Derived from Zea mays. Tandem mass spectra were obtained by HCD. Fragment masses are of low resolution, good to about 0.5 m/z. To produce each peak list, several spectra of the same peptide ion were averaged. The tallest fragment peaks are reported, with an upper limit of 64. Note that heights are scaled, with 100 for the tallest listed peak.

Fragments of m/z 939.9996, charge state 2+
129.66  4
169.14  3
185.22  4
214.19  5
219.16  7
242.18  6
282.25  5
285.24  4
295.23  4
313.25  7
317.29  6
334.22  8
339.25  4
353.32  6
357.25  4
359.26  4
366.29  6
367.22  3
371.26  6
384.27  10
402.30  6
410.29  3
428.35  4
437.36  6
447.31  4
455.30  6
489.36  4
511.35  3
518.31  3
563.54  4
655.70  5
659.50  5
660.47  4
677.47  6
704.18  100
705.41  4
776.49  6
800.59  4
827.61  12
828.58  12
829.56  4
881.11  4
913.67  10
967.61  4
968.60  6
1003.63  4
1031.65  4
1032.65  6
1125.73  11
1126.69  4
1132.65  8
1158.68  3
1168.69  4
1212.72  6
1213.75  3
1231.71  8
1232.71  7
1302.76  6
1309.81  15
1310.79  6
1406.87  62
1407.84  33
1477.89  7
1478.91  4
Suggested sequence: AASTAAPPSPDLSIQLSPR, 0.99
Formula: C81H135N23O28 | Calculated monoisotopic mass: 1877.9847 Da | Share of listed intensity explained: 49% | Backbone bonds with an ion: 8 of 18
Marked peaks: 704.18 = y13²⁺, 1406.87 = y13, 1309.81 = y12, 1125.73 = y10, 384.27 = b5-H2O, 913.67 = y8, 313.25 = b4-H2O, 1477.89 = y14, 1310.79 = y12 iso1, 1212.72 = y11, 402.30 = b5, 1126.69 = y10 iso1, 800.59 = y7, 563.54 = y10²⁺, 359.26 = y3, 1478.91 = y14 iso1, 1213.75 = y11 iso1